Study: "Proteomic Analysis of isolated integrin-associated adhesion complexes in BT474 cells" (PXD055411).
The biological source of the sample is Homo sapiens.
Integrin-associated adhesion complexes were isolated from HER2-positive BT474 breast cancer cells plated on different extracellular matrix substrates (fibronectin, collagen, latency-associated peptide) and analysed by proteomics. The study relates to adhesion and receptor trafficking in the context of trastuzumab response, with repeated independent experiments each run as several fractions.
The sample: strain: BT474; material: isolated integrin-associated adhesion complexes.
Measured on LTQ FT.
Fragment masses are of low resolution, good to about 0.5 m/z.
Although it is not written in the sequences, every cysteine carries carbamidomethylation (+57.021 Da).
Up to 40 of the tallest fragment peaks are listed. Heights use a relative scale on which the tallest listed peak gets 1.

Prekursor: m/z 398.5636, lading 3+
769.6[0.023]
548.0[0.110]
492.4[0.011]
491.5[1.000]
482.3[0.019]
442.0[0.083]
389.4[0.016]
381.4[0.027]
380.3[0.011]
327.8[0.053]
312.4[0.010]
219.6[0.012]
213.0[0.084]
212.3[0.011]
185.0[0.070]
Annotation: 185.0 a2, 213.0 b2, 312.4 b3, 389.4 y3, 442.0 y8 2+, 491.5 y9 2+, 548.0 y10 2+, 769.6 y7
Peptide: VP[Oxidation]VP[Oxidation]AP[Oxidation]VPEIK (prob. 40%) or VP[Oxidation]VP[Oxidation]APVP[Oxidation]EIK (prob. 40%) or VP[Oxidation]VPAP[Oxidation]VP[Oxidation]EIK (prob. 15%)
Too few site-determining ions to place the modification firmly.